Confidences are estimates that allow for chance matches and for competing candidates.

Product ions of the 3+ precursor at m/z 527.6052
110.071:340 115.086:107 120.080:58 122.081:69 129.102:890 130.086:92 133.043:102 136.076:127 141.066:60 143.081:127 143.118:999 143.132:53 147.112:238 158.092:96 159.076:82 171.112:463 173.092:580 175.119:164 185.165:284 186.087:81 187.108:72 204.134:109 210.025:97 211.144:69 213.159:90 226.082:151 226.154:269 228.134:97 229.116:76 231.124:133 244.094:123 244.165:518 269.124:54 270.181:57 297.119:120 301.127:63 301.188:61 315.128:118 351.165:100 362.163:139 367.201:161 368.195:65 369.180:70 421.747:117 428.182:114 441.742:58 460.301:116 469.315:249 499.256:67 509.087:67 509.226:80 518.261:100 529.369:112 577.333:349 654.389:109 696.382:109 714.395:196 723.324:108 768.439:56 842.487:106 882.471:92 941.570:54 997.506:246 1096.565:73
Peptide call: AVENAVDNNGQPKPK (prob. 99%)
Modifications: none | Precursor mass error: -1.1 ppm | Bonds covered: 9 of 14 | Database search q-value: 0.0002 | Stretches of unproven order: A1-V2, E3-A5, G10-Q11, P12-K13
Labelled peaks:
y1	147.112
y2	244.165
y4	469.315
y6	654.389
y7	768.439
y8	882.471
y8++	441.742
y9	997.506
y9++	499.256
y10	1096.565
b2	171.112
y1-H2O	129.102
y1-NH3	130.086
y2-H2O	226.154
a2	143.118
int ENA-H2O	297.119
int ENA	315.128

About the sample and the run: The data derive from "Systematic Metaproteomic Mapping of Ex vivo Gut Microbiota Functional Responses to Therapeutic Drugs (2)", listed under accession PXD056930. The sample: organism: human gut metagenome; material: feces (ex vivo cultured gut microbiota). Proteolytic enzyme: trypsin. For these measurements the instrument was Orbitrap Exploris 480 and fragmentation was done by HCD.